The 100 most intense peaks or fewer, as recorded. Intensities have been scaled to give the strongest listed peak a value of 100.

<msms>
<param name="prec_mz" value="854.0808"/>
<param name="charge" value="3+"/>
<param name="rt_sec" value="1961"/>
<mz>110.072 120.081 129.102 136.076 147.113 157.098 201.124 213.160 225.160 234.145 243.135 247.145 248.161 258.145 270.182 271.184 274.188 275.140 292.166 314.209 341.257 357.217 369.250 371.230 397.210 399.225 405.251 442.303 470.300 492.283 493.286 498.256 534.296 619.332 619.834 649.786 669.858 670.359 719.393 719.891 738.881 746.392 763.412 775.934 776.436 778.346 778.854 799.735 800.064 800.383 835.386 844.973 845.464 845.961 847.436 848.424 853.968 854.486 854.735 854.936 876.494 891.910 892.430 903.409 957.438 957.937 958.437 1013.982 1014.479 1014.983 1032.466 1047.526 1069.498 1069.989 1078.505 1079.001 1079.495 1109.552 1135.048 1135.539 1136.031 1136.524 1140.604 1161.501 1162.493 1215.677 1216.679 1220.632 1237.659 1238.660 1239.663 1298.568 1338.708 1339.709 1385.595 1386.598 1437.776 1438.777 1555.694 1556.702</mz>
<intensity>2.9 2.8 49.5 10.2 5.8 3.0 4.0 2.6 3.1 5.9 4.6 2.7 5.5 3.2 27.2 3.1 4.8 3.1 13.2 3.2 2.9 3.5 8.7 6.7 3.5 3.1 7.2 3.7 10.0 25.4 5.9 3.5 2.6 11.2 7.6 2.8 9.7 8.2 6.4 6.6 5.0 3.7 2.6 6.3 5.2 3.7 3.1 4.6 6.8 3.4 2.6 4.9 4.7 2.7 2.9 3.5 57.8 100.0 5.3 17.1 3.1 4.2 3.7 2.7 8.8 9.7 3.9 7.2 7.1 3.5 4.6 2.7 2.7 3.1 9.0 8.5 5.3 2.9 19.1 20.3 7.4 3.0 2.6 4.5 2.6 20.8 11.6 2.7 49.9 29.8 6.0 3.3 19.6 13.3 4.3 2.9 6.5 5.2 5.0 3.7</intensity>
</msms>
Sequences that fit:
- YKLEIMNIGLSHEEFEETYSK (0.99)
PTMs: none; Molecular formula: C115H174N26O38S; Intensity explained: 29%; Backbone bonds with an ion: 15 of 20; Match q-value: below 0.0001; From protein: Putative (R)-citramalate synthase CimA (cimA, Q6LYH3); Protein positions: 324-344; Taxon: Methanococcus maripaludis
Identified fragments: 110.07 (H immonium) | 120.08 (F immonium) | 129.10 (y1-H2O) | 136.08 (Y immonium) | 147.11 (y1) | 234.15 (y2) | 258.15 (int. GLS) | 275.14 (b2-NH3) | 292.17 (b2) | 371.23 (int. KLE) | 397.21 (y3) | 405.25 (b3) | 498.26 (y4) | 534.30 (b4) | 649.79 (y10(2+)) | 778.35 (y13(2+)) | 778.85 (y13(2+) 13C) | 848.42 (parent-NH3(3+)) | 891.91 (y15(2+)) | 903.41 (y7) | 957.44 (y16(2+)) | 957.94 (y16(2+) 13C) | 958.44 (y16(2+) 13C2) | 1013.98 (y17(2+)) | 1014.48 (y17(2+) 13C) | 1014.98 (y17(2+) 13C2) | 1032.47 (y8) | 1069.50 (y18-H2O(2+)) | 1078.51 (y18(2+)) | 1079.00 (y18(2+) 13C) | 1079.50 (y18(2+) 13C2) | 1135.05 (y19(2+)) | 1161.50 (y9) | 1298.57 (y10) | 1385.60 (y11) | 1386.60 (y11 13C) | 1555.69 (y13) | 1556.70 (y13 13C)
Apparently also in the isolation window: GVIVTPYTLRDPFTK/2 at m/z 853.98, with 157.10 (b2) | 248.16 (y2) | 270.18 (b3) | 369.25 (b4) | 470.30 (b5) | 492.28 (y4) | 763.41 (y6) | 876.49 (y7) | 1140.60 (y9) | 1215.68 (b11) | 1237.66 (y10) | 1338.71 (y11) | 1437.78 (y12)

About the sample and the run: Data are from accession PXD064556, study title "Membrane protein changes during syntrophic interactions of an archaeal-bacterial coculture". The study covers Nitratidesulfovibrio vulgaris str. Hildenborough and Methanococcus maripaludis S2. The sample: treatment: monoculture; material: whole cells; medium: CCMA medium, anaerobic, 37 °C; time: stationary phase. For digestion, trypsin was used. Spectra were recorded on Orbitrap Exploris 480 using HCD fragmentation.